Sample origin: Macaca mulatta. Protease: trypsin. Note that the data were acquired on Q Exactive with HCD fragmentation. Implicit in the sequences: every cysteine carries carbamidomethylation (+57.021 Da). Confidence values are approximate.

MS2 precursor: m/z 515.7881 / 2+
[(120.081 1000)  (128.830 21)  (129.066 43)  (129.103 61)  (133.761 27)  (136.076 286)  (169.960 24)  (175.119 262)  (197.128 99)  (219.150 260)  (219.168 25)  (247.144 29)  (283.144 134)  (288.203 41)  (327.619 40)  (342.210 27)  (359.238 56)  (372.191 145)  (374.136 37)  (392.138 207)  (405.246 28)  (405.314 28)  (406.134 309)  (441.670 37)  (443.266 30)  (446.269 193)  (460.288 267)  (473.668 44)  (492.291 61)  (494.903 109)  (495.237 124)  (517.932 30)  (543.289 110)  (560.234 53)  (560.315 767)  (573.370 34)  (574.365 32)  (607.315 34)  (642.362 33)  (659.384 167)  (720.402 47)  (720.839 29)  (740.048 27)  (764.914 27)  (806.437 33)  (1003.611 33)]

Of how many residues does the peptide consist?
It has 9 residues.

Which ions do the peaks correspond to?
175.119: y1 +R; 288.203: y2 +I; 359.238: y3 +A; 446.269: y4 +S; 560.315: y5 +N; 659.384: y6 +V; 806.437: y7 +F; 372.191: b3 +[Gln->pyro-Glu]-QIF; 342.210: y3-NH3; 543.289: y5-NH3; 642.362: y6-NH3; 197.128: a2; 219.150: int(FV-CO); 247.144: int(FV); 120.081: imm. F

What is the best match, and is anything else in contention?
* [Gln->pyro-Glu]-QIFVNSAIR (99%)

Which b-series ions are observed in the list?
b3.

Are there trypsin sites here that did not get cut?
None were missed.

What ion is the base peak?
m/z 120.081 is imm. F: the immonium ion of phenylalanine.